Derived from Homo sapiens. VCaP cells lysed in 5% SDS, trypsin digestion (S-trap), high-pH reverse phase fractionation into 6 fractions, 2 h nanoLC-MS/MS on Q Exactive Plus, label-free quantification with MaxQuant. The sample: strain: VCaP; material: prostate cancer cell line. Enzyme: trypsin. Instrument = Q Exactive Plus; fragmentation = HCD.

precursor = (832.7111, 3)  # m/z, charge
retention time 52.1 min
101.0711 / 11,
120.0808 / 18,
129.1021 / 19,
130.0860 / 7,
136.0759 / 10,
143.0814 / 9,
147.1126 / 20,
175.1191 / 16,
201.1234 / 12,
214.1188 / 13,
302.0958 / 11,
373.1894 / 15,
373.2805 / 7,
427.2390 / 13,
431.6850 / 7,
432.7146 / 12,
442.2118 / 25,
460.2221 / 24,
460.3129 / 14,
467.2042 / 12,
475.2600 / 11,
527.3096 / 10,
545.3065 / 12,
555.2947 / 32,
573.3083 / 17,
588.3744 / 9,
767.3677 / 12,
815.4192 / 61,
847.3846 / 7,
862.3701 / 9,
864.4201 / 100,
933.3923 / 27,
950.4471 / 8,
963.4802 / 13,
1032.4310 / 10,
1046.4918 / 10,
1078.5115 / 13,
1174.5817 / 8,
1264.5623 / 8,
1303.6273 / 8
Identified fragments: 175.1191 (y1 +R); 475.2600 (y4 +NSV); 767.3677 (y6 +YE); 864.4201 (y7 +P); 432.7146 (y7^2); 963.4802 (y8 +V); 1078.5115 (y9 +D); 1264.5623 (y11 +GE); 862.3701 (b8); 431.6850 (b8^2); 933.3923 (b9 +A); 467.2042 (b9^2); 1046.4918 (b10 +L); 847.3846 (y7-NH3); 143.0814 (AA internal); 302.0958 (DGE internal); 136.0759 (imm(Y))
Suggested sequence: AM[Oxidation]AKDEEAALADGEDVPYENSVR
ID confidence: 0.90
Modified residues: oxidation on M2; Monoisotopic mass: 2495.1122 Da; Cleavages seen: 10 of 22; Source protein: Serine/threonine-protein kinase SMG1 (SMG1, Q96Q15); Location: 3431-3453; Organism: Homo sapiens